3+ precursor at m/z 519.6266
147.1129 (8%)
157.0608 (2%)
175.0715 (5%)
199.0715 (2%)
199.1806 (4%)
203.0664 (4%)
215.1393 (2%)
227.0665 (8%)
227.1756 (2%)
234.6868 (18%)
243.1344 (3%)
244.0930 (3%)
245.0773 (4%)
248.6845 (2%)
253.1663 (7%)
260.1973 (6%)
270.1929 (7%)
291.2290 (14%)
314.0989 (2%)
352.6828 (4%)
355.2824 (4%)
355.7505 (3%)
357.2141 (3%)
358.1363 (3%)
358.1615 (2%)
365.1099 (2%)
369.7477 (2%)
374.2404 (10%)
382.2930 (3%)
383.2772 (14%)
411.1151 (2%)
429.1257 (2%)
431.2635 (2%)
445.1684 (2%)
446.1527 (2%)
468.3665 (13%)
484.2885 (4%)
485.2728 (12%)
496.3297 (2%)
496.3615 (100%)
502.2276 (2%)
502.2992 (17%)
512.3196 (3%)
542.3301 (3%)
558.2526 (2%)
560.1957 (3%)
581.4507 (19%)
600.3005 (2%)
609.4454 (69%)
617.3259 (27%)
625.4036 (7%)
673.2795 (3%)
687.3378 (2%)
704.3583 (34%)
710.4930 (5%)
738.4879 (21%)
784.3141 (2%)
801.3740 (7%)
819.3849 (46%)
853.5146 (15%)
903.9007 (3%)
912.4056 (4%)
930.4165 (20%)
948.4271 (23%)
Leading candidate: LRILIEDSDQNLK 99%
Matched intensity: 86%
Backbone bonds with an ion: 11 of 12
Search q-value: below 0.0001
Measured neutral mass: 1555.858 Da
Residues whose order the peaks leave open: L1-R2
Peaks accounted for:
| m/z | ion |
|---|---|
| 147.1129 | y1 |
| 260.1973 | y2 |
| 374.2404 | y3 |
| 502.2992 | y4 |
| 617.3259 | y5 |
| 704.3583 | y6 |
| 352.6828 | y6(2+) |
| 819.3849 | y7 |
| 948.4271 | y8 |
| 270.1929 | b2 |
| 383.2772 | b3 |
| 496.3615 | b4 |
| 248.6845 | b4(2+) |
| 609.4454 | b5 |
| 738.4879 | b6 |
| 369.7477 | b6(2+) |
| 853.5146 | b7 |
| 357.2141 | y3-NH3 |
| 484.2885 | y4-H2O |
| 485.2728 | y4-NH3 |
| 600.3005 | y5-NH3 |
| 687.3378 | y6-NH3 |
| 801.3740 | y7-H2O |
| 930.4165 | y8-H2O |
| 253.1663 | b2-NH3 |
| 355.2824 | a3 |
| 468.3665 | a4 |
| 581.4507 | a5 |
| 710.4930 | a6 |
| 175.0715 | DS-CO internal |
| 199.1806 | IL-CO internal |
| 203.0664 | DS internal |
| 215.1393 | IE-CO internal |
| 227.0665 | ED-H2O internal |
| 227.1756 | IL internal |
| 243.1344 | IE internal |
| 244.0930 | DQ internal |
| 245.0773 | ED internal |
| 358.1363 | DQN internal |
| 358.1615 | IED internal |
| 445.1684 | SDQN internal |
| 446.1527 | DSDQ internal |

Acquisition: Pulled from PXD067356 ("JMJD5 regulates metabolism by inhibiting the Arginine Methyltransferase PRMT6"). Organisms in this study: Homo sapiens and Mus musculus. enzyme=trypsin. Which instrument and fragmentation? Orbitrap Fusion Lumos and HCD.